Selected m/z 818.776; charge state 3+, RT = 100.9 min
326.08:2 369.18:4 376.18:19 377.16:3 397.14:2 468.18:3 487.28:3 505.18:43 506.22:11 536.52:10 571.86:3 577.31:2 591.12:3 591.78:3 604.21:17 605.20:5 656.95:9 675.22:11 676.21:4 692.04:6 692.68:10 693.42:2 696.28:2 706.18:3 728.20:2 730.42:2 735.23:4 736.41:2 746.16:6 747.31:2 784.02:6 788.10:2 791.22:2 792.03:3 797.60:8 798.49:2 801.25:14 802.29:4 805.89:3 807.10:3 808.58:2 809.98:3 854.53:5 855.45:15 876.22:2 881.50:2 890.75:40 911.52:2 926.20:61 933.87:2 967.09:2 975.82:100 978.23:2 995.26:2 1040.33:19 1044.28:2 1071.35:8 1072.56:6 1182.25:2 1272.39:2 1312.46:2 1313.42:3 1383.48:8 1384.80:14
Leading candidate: [TMT6plex]-SFIGTPYWMAPEVAAVEK[TMT6plex]
ID confidence: near certain, 99%
Modified residues: a TMT 6/10/11-plex tag on the N-terminus and a TMT 6/10/11-plex tag on K18; Chemical formula: C110[13C]8H178N22[15N]2O30S; Calculated monoisotopic mass: 2453.3070 Da; Backbone bonds with an ion: 8 of 17; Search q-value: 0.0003; Taxon: Mus musculus; Neutral mass: 2453.306 Da
Assignments: 376.18 is y1, 377.16 is y1 iso1, 505.18 is y2, 506.22 is y2 iso1, 536.52 is y8++, 571.86 is y9++, 604.21 is y3, 605.20 is y3 iso1, 656.95 is b9++, 675.22 is y4, 676.21 is y4 iso1, 692.68 is b10++, 735.23 is b5, 736.41 is b5 iso1, 746.16 is y5, 747.31 is y5 iso1, 890.75 is b14++, 926.20 is b15++, 975.82 is b16++, 1040.33 is b17++, 1071.35 is y8, 1312.46 is b9, 1383.48 is b10

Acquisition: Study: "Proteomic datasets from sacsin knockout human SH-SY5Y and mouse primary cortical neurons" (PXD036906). The sample derives from Mus musculus. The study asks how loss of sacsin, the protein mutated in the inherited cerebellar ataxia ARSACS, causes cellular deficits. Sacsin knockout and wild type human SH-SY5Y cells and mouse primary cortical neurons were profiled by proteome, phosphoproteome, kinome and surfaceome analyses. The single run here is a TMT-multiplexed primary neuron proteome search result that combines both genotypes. Peptides were produced with trypsin as the protease. MS2 fragmentation method: CID. Fragment masses are of low resolution, good to about 0.5 m/z.